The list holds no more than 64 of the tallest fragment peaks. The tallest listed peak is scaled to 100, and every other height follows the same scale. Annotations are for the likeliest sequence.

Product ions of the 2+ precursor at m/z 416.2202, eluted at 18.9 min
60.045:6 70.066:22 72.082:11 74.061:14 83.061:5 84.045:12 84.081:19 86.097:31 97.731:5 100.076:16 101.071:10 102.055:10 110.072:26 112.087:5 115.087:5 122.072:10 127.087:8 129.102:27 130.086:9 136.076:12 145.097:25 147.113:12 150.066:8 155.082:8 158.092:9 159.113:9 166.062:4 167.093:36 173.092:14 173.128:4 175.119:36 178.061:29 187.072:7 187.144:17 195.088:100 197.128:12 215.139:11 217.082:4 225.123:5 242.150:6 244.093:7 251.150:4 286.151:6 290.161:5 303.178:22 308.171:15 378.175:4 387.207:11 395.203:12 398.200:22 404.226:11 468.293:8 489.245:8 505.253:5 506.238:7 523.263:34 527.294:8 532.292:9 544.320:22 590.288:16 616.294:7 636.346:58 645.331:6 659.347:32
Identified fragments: 175.12 y1, 395.20 y3, 523.26 y4, 636.35 y5, 387.21 y6^2, 195.09 b2, 308.17 b3, 158.09 y1-NH3, 378.18 y3-NH3, 505.25 y4-H2O, 506.24 y4-NH3, 290.16 b3-H2O, 167.09 a2, 242.15 int(LQ), 251.15 int(HL), 84.05 imm(Q-NH3), 86.10 imm(L/I), 101.07 imm(Q), 110.07 imm(H), 112.09 imm(R-NH3), 136.08 imm(Y)
Ranked matches:
1) GHLQGYR via the M+1 peak (90%)
2) ATDQLQR (10%)
Different peptides fit this precursor.
Modifications: none
Matched intensity: 46%
Bond coverage: 5 of 6
Measured neutral mass: 830.426 Da (M+1 peak)

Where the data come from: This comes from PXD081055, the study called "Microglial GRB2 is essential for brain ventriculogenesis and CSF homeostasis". The sample was taken from Mus musculus. The sample: material: whole brain; genotype: wild type (Grb2 fl/fl control). Digestion protease: trypsin. Instrument = Q Exactive Plus; fragmentation = HCD.